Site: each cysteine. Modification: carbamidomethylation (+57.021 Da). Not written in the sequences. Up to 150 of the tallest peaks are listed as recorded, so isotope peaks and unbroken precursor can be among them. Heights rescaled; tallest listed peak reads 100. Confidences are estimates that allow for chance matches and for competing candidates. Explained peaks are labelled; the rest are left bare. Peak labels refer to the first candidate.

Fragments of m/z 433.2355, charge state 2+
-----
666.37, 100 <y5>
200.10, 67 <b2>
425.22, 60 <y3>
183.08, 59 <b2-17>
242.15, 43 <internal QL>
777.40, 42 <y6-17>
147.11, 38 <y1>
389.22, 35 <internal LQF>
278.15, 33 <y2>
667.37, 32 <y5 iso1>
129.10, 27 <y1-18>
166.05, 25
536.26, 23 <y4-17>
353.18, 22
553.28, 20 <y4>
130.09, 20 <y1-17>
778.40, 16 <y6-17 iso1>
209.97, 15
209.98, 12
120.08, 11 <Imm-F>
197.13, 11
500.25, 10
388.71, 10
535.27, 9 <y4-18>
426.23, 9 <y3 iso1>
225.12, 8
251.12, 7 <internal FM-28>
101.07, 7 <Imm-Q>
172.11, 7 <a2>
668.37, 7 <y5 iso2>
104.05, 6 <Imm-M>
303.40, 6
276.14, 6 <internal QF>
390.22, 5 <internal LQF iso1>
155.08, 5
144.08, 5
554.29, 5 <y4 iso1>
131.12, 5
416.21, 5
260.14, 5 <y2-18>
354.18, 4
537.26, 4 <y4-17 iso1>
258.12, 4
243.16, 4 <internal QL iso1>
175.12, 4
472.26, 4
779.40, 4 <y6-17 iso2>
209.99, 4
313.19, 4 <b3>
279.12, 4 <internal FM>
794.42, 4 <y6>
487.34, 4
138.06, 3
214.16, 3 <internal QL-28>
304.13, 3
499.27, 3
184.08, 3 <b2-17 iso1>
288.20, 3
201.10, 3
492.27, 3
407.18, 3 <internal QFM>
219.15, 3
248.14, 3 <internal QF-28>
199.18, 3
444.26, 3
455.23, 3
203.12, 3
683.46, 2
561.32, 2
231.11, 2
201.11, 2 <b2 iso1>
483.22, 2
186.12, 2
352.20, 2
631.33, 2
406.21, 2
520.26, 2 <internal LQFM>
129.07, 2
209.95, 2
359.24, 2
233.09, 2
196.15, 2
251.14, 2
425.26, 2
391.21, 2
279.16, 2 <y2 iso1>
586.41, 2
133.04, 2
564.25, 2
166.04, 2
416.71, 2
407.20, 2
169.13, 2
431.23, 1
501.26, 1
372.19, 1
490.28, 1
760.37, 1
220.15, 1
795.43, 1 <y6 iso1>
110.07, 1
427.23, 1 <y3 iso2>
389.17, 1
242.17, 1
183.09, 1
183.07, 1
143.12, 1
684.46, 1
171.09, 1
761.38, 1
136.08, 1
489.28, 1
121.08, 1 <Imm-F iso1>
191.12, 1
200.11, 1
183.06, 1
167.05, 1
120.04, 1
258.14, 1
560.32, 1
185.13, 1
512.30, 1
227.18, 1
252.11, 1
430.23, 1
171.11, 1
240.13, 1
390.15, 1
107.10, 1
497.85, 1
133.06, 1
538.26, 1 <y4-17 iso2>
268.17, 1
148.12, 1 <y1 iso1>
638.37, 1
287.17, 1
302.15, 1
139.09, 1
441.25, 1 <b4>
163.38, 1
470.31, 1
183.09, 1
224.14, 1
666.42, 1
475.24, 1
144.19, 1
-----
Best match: AQLQFMK
Chance of being right: 99%
Modified residues: none; Error: +4.3 ppm; Share of listed intensity explained: 72%; Bond coverage: 6 of 6; From protein: Cytochrome c oxidase assembly factor 3, mitochondrial (Ccdc56, P0DKM0); Species: Drosophila melanogaster; Measured neutral mass: 864.456 Da

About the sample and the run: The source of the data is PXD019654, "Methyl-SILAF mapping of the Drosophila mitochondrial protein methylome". Species: Drosophila melanogaster. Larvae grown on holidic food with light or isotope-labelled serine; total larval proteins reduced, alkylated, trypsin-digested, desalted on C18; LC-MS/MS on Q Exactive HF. The digesting enzyme was trypsin. The method of fragmentation was HCD.